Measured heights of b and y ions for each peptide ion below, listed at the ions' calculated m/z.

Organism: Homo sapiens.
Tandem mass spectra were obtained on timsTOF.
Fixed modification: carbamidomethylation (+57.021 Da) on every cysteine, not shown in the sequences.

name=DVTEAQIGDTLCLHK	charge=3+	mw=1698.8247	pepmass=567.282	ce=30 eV
       m/z       相対強度         帰属
  1056.551         66         y9
   943.467         77         y8
   771.418         72         y6
   670.370         55         y5
   628.327         87      y11++
   528.779        100       y9++

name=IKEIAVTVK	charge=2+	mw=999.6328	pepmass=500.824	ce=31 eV
       m/z       相対強度         帰属
   887.556         28         y8
   854.535          6         b8
   759.461        100         y7
   755.466          3         b7
   654.419          8         b6
   630.419         49         y6
   555.350         12         b5
   517.334         27         y5
   484.313          4         b4
   446.297         27         y4
   371.229         18         b3
   347.229         26         y3
   246.181          2         y2
   242.186          8         b2

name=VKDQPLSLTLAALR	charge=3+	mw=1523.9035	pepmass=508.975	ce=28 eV
       m/z       相対強度         帰属
   982.557         48         b9
   957.609         82         y9
   881.509         63         b8
   844.525         74         y8
   768.425         64         b7
   757.493         48         y7
   681.393         54         b6
   644.409        100         y6
   568.309         84         b5
   543.361         38         y5
   491.782         82       b9++
   430.277         89         y4
   359.240         89         y3

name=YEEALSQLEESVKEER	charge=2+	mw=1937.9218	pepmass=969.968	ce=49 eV
       m/z       相対強度         帰属
  1333.659          8        y11
  1246.627         44        y10
  1192.537         24        b10
  1118.569         29         y9
  1063.494         38         b9
  1005.485         64         y8
   934.452        100         b8
   876.442         66         y7
   821.368         30         b7
   747.400         81         y6
   660.367         46         y5
   606.277         47         b5
   561.299         63         y4
   493.193         55         b4
   433.204         29         y3
   422.156         72         b3
   304.162         45         y2
   293.113         92         b2

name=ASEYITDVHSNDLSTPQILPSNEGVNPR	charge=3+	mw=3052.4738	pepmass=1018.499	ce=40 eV
       m/z       相対強度         帰属
  1445.654         30        b13
  1391.662         44      b26++
  1245.615         51      y23++
  1195.643         24        y11
  1192.074         22      b22++
  1088.043         62      y20++
  1082.559         32        y10
  1043.010         59      b19++
  1019.514         55      y19++
   986.468         42      b18++
   969.475         42         y9
   929.926         47      b17++
   872.422         55         y8
   861.463         28      y16++
   817.371         37      b15++
   785.390         30         y7
   780.341         28         b7
   766.847         41      b14++
   761.405         50      y14++
   710.881        100      y13++
   666.789         30      b12++
   665.314         44         b6
   598.325         42      y11++
   564.266         20         b5
   542.305         25         y5
   541.783         41      y10++
   485.241         32       y9++
   451.182         55         b4
   386.215         18         y3

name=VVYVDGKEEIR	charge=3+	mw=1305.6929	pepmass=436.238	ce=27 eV
       m/z       相対強度         帰属
  1108.563         46         y9
   945.500         61         y8
   846.432         92         y7
   731.405         23         y6
   674.383         68         y5
   554.785         66       y9++
   546.288         68         y4
   473.254         45       y8++
   423.719        100       y7++
   417.246         64         y3

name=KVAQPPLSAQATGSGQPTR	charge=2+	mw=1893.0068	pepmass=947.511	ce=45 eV
       m/z       相対強度         帰属
  1467.755         46        y15
  1273.650         66        y13
  1002.496         75        y10
   892.525        100         b9
   874.438         33         y9
   821.488         47         b8
   524.319         82         b5
   427.266         79         b4
   373.219        100         y3